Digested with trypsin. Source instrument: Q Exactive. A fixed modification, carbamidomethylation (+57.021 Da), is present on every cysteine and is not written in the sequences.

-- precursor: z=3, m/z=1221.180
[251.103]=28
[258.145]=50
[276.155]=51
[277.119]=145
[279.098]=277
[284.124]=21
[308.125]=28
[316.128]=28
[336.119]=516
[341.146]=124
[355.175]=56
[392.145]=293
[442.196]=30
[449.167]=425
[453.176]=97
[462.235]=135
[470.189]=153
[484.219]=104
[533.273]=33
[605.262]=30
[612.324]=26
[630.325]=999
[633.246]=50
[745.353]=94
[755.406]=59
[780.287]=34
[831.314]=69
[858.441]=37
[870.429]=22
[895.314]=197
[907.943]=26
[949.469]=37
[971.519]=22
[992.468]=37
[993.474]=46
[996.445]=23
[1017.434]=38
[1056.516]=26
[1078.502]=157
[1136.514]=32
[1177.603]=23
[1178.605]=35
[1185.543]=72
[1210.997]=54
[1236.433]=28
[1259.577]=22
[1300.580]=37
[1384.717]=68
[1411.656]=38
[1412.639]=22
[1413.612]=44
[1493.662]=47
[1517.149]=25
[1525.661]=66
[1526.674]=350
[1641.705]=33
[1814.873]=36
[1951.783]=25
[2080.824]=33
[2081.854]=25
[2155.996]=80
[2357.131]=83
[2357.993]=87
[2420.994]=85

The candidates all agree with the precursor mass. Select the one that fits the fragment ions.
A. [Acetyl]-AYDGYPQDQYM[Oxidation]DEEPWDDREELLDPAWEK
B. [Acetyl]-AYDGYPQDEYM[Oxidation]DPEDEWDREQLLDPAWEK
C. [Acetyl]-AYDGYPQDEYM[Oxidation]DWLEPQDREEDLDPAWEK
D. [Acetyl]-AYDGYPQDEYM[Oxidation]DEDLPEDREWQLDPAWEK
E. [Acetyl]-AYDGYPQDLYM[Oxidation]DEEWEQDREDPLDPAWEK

Choice B, [Acetyl]-AYDGYPQDEYM[Oxidation]DPEDEWDREQLLDPAWEK. Totals of matched b and y ions: 12 for A, 16 for B, 12 for C, 12 for D and 10 for E.

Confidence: confident
Interpreted peaks: 276.16 (y2), 462.24 (y3), 533.27 (y4), 630.33 (y5), 745.35 (y6), 858.44 (y7), 971.52 (y8), 1384.72 (y11), 1814.87 (y14), 907.94 (y14 2+), 2156.00 (y17), 1078.50 (y17 2+), 1525.66 (y24 2+), 277.12 (b2), 392.15 (b3), 449.17 (b4), 258.15 (y2-H2O), 1493.66 (y24-CH4SO 2+), 1517.15 (y24-NH3 2+), 251.10 (int YD-CO), 279.10 (int YD), 284.12 (int DPA), 316.13 (int EW), 336.12 (int YDG), 341.15 (int PQD), 355.18 (int PAW), 470.19 (int PQDE), 484.22 (int PAWE), 780.29 (int PQDEYM[Oxidation])